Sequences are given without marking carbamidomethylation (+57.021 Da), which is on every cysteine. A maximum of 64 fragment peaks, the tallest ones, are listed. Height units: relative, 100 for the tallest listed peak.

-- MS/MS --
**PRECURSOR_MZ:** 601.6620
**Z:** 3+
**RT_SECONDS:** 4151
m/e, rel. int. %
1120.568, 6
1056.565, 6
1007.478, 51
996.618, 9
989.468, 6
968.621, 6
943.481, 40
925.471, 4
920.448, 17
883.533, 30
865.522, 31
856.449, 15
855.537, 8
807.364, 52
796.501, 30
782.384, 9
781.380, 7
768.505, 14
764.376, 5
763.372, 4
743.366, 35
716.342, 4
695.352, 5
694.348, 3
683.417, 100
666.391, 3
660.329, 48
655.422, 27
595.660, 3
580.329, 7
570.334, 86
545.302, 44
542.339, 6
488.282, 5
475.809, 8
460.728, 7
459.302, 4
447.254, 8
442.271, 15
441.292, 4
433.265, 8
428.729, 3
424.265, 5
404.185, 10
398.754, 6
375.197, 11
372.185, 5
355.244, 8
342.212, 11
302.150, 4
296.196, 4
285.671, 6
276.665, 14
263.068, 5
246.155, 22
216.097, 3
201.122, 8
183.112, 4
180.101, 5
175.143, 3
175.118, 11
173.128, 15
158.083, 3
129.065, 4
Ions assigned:
175.12	y1+
246.16	y2+
375.20	y3+
488.28	y4+
545.30	y5+
660.33	y6+
807.36	y7+
404.19	y7++
920.45	y8+
460.73	y8++
1007.48	y9+
1120.57	y10+
355.24	b3+
442.27	b4+
570.33	b5+
285.67	b5++
683.42	b6+
342.21	b6++
796.50	b7+
398.75	b7++
883.53	b8+
996.62	b9+
743.37	y7-CH4SO+
372.19	y7-CH4SO++
856.45	y8-CH4SO+
428.73	y8-CH4SO++
943.48	y9-CH4SO+
989.47	y9-H2O+
1056.57	y10-CH4SO+
424.27	b4-H2O+
276.67	b5-H2O++
666.39	b6-NH3+
865.52	b8-H2O+
433.27	b8-H2O++
542.34	a5+
655.42	a6+
768.51	a7+
855.54	a8+
968.62	a9+
580.33	parent-CH4SO+++
595.66	parent-H2O+++
173.13	LS-CO internal
183.11	LS-H2O internal
201.12	LS internal
216.10	SQ internal
263.07	M(ox)D internal
Top hit: RVVSQLLSLM(ox)DGLEAR
Confidence: firm
Chemical formula: C76H135N23O25S; Monoisotopic mass: 1801.9720 Da; Error: -4.3 ppm; Matched intensity: 91%; Backbone bonds with an ion: 13 of 15; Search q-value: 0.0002; Protein match: AAA family ATPase, CDC48 subfamily protein (cdc48-6, A0A060HU21); Protein's organism: Nitrososphaera viennensis; Observed mass: 1801.964 Da

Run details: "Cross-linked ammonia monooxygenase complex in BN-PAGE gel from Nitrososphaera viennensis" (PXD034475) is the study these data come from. The material is from Nitrososphaera viennensis EN76. Sample details: strain: EN76; material: membrane protein complex (ammonia monooxygenase band); treatment: DSSO cross-linking; medium: freshwater medium with ammonium chloride and pyruvate, continuous culture; extract: DDM membrane extract, BN-PAGE band 7. The proteins had been digested by trypsin. Data were collected with HCD fragmentation on Q Exactive HF.